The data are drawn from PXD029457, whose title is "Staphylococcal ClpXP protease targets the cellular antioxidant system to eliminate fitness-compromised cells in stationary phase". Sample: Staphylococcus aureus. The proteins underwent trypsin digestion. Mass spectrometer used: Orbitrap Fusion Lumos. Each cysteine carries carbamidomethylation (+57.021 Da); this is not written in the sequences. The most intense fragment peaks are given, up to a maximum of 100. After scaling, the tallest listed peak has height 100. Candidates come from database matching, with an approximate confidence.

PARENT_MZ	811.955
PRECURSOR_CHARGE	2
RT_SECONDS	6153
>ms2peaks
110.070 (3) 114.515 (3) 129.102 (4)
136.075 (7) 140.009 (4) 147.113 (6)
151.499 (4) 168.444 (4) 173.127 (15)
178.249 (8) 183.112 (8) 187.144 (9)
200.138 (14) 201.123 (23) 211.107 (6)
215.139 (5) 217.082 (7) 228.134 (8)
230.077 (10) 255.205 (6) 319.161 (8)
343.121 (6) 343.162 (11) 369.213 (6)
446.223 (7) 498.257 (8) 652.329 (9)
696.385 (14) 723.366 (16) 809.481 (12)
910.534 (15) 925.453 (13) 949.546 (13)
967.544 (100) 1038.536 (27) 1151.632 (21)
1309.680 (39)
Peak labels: y(1) +K = 147.113; y(6) = 696.385; y(7) +L = 809.481; y(8) +T = 910.534; y(9) +G = 967.544; y(12) +DNI = 1309.680; b(2) +VT = 201.123; y(1)-H2O = 129.102; y(2)-H2O = 200.138; y(9)-H2O = 949.546; b(2)-H2O = 183.112; a(2) = 173.127; internal TI-CO = 187.144; internal TI = 215.139; internal NI = 228.134; internal DN = 230.077; internal IDN = 343.162; imm. Y = 136.075
Call: VTIDNIGTLTTYIAK (confidence 99%)
Modifications: none; Calculated mass: 1621.8927 Da; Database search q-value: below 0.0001; Order not fixed by the main ion series: V1-T2, D4-I6, T10-A14